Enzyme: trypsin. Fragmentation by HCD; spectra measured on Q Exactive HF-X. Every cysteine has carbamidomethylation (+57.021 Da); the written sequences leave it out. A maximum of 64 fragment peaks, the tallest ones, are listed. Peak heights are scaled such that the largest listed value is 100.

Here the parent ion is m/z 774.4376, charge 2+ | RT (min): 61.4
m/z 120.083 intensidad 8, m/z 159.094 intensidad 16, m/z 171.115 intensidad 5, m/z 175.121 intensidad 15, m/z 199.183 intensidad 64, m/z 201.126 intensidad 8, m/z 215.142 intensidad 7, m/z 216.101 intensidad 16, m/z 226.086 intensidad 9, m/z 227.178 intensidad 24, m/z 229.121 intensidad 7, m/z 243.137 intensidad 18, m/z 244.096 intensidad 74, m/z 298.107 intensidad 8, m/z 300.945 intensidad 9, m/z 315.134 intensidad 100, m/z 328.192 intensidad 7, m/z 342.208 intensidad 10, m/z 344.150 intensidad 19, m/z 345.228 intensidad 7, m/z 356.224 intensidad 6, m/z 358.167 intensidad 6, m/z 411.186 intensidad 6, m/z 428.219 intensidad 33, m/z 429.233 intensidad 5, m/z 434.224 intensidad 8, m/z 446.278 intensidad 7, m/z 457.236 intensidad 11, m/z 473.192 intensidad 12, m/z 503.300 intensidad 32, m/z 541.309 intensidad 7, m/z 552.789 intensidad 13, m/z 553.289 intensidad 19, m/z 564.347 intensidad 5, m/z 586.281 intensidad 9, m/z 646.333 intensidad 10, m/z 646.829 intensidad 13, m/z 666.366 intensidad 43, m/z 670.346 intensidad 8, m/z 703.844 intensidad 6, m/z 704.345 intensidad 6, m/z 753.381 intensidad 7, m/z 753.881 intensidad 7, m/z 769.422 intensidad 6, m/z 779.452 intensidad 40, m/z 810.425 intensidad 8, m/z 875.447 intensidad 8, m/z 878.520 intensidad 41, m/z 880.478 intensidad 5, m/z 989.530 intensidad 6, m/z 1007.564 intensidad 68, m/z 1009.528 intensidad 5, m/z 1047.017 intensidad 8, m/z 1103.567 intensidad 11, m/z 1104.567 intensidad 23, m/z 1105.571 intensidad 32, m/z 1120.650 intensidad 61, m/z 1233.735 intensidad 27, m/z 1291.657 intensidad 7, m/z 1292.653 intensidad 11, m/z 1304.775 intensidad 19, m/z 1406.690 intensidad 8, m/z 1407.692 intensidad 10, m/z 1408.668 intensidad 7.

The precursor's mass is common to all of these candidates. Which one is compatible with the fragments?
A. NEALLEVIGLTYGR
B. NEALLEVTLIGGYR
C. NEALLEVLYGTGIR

Option C.

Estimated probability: 99%
Fragment matches: internal GI (171.115); y1 (175.121); internal LL-CO (199.183); internal EV-CO (201.126); internal LE-CO (215.142); a2 (216.101); b2-H2O (226.086); internal LL (227.178); internal EV (229.121); internal LE (243.137); b2 (244.096); b3-NH3 (298.107); b3 (315.134); internal LEV (342.208); y3 (345.228); internal LLE (356.224); b4 (428.219); y4 (446.278); y5 (503.300); b5 (541.309); y6 (666.366); b6 (670.346); b7 (769.422); y7 (779.452); y8 (878.520); y9 (1007.564); y10 (1120.650); y11 (1233.735); y12 (1304.775)